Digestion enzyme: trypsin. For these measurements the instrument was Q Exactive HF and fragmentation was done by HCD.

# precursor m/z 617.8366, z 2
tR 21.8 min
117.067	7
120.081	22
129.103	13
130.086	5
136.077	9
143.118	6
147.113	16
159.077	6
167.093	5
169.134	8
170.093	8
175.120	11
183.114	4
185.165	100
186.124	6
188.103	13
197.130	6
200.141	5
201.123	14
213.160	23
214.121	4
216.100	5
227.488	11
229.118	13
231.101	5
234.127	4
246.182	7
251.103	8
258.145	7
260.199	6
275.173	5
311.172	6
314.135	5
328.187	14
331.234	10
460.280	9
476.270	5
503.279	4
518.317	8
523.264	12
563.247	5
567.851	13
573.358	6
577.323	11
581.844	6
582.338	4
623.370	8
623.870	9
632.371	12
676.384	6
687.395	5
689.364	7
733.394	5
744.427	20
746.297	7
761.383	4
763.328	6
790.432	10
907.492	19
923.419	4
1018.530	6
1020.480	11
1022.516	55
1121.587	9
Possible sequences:
- LVDYGNLEALK (99%)
Chemical formula: C56H91N13O18 | Share of listed intensity explained: 46% | Backbone bonds with an ion: 9 of 10 | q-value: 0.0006 | Precursor neutral mass: 1233.659 Da | Order not shown by the fragments: G5-N6
Matched peaks: {"129.10": "y(1)-H2O", "130.09": "y(1)-NH3", "136.08": "Imm-Y", "147.11": "y(1)", "185.17": "a(2)", "213.16": "b(2)", "260.20": "y(2)", "328.19": "b(3)", "331.23": "y(3)", "460.28": "y(4)", "573.36": "y(5)", "744.43": "y(7)", "907.49": "y(8)", "1022.52": "y(9)", "1121.59": "y(10)"}